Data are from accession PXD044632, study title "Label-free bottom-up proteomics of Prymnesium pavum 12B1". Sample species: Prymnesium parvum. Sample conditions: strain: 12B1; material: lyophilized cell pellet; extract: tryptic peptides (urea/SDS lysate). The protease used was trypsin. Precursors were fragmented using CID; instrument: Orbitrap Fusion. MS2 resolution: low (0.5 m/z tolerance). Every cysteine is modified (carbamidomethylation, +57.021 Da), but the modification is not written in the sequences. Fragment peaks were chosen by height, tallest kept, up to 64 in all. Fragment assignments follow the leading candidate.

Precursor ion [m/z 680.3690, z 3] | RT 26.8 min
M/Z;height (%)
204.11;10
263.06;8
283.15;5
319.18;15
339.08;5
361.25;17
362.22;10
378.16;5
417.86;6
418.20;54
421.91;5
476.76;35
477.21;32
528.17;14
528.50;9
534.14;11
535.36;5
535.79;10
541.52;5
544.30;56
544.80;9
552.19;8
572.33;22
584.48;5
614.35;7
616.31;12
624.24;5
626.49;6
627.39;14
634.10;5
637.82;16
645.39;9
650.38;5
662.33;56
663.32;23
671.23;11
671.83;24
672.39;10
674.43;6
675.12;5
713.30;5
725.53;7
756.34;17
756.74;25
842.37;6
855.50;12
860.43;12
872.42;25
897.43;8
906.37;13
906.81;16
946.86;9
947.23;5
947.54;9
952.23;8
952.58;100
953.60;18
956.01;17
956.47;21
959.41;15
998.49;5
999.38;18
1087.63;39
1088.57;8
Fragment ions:
528.17  y5
627.39  y6 +V
756.34  y7 +E
855.50  y8 +V
952.58  y9 +P
476.76  y9(2+)
361.25  y10(3+) +K
713.30  y13(2+) +EES
906.81  y16(2+) +EEK
956.47  y17(2+) +V
637.82  y17(3+)
614.35  b5
872.42  b7 +EE
959.41  b8 +S
1087.63  b9 +K
544.30  b9(2+)
756.74  b13(2+)
946.86  b17(2+) or y17-H2O(2+)
674.43  precursor-H2O(3+)
953.60  y9 iso1
1088.57  b9 iso1
Call: KVEEKEESKPVEVPQGVK (secure, 99%)
Modified residues: none | Precursor error: -4.6 ppm | Explained intensity: 48% | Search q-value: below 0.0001 | Protein: Centrosomal protein of 162 kDa (AB1Y20_020749, A0AB34JYA7) | Taxon: Prymnesium parvum